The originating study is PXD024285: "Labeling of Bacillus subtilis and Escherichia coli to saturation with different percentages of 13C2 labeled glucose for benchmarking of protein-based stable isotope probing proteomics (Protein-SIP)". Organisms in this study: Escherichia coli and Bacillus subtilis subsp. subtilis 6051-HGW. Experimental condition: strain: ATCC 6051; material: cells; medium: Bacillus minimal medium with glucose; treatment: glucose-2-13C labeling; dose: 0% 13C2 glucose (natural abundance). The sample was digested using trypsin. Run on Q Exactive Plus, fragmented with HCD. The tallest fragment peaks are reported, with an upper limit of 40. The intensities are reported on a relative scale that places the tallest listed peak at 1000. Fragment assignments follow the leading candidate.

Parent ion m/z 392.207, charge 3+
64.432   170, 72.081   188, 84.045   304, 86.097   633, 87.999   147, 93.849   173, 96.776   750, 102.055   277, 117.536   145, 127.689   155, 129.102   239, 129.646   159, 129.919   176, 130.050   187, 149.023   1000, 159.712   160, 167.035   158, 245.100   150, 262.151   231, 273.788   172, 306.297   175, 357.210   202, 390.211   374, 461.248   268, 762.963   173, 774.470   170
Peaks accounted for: y2 +SR at 262.15; y3 +Q at 390.21; y4 +A at 461.25; b3 +LKD at 357.21; imm V at 72.08; imm E-H2O at 84.05; imm L/I at 86.10; imm E at 102.06
Proposed peptides:
1. LKDVEEAQSR: 90%
Modified residues: none
Elemental formula: C48H83N15O19
Theoretical neutral mass: 1173.5990 Da
Matched intensity: 36%
Bond coverage: 4 of 9
Protein match: Flagellar motor switch protein FliG (fliG, P23448)